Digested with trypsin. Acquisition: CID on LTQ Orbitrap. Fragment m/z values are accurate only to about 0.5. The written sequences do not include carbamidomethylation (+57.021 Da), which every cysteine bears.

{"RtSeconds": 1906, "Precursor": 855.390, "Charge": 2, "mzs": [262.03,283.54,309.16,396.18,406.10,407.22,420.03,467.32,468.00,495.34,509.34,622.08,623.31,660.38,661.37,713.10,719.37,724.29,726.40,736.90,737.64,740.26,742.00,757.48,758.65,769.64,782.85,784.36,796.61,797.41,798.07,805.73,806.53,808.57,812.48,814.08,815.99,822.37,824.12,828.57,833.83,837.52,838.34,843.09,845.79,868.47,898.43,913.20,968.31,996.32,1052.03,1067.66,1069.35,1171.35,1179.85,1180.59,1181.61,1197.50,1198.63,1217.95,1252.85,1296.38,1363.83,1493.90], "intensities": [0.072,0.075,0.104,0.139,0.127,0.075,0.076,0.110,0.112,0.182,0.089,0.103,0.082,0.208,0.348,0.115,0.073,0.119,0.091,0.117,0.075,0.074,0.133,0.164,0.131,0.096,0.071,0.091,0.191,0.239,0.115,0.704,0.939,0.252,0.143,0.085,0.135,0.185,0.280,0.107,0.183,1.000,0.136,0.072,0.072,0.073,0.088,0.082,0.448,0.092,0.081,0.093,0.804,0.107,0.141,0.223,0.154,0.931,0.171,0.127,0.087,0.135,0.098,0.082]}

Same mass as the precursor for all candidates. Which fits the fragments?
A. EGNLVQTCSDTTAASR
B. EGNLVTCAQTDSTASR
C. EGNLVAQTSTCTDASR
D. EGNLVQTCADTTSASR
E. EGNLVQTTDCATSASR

EGNLVQTCADTTSASR, listed as D. For the b and y ions, the match counts are 7 for A, 5 for B, 3 for C, 10 for D and 8 for E.

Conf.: 0.99
Fragment ions: y2 at 262.03; b4-H2O at 396.18; y4 at 420.03; b5-H2O at 495.34; y6 at 622.08; y7-H2O at 719.37; b7-H2O at 724.29; y9 at 968.31; y10 at 1069.35; b11-H2O at 1171.35; y11 at 1197.50; y11+i at 1198.63; y12 at 1296.38